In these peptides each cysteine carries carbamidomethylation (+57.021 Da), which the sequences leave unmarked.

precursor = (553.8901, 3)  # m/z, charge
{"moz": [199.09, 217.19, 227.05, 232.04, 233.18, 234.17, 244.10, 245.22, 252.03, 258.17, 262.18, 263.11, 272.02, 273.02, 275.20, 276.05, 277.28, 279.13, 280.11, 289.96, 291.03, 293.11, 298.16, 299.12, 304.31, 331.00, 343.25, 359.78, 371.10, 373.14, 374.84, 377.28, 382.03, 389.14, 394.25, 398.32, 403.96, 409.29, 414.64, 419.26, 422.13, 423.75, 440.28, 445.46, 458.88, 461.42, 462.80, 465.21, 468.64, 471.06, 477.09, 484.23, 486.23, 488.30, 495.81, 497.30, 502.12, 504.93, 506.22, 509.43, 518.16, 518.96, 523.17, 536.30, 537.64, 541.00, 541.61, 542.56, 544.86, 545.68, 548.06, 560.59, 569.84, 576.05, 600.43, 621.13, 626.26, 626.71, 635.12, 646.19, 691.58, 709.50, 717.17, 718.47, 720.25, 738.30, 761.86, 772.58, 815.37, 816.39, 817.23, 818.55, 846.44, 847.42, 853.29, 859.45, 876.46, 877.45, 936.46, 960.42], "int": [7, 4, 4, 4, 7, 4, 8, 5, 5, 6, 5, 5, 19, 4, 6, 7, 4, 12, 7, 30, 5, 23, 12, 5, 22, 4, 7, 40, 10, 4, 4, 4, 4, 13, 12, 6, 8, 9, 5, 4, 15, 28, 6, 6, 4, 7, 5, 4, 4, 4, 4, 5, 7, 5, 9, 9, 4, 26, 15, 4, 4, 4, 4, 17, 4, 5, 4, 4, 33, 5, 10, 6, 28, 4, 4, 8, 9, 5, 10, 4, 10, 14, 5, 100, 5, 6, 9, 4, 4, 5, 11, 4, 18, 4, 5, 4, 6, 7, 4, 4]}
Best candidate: HCQDEHDSEIMMK (confident, 99%)
Modifications: only the fixed ones; Matched intensity: 13%; Cleavages seen: 8 of 12
Peak annotations: 569.84 b9^2+, 298.16 b2, 691.58 b11^2+, 548.06 precursor-H2O^3+, 761.86 y12^2+, 409.29 y3, 495.81 y8^2+, 626.26 b10^2+, 403.96 b6^2+, 738.30 y6, 853.29 y7

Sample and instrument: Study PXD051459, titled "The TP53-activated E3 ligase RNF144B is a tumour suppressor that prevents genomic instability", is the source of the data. Taxonomy: Mus musculus. Experimental condition: material: oncogene-expressing (E1A, HRas G12V) mouse embryonic fibroblasts; genotype: control shRNA (Renilla); medium: DMEM with 10% FBS. The proteins had been digested by trypsin. MS/MS on Orbitrap Eclipse, fragmentation by HCD. Fragment tolerance: 0.5 m/z.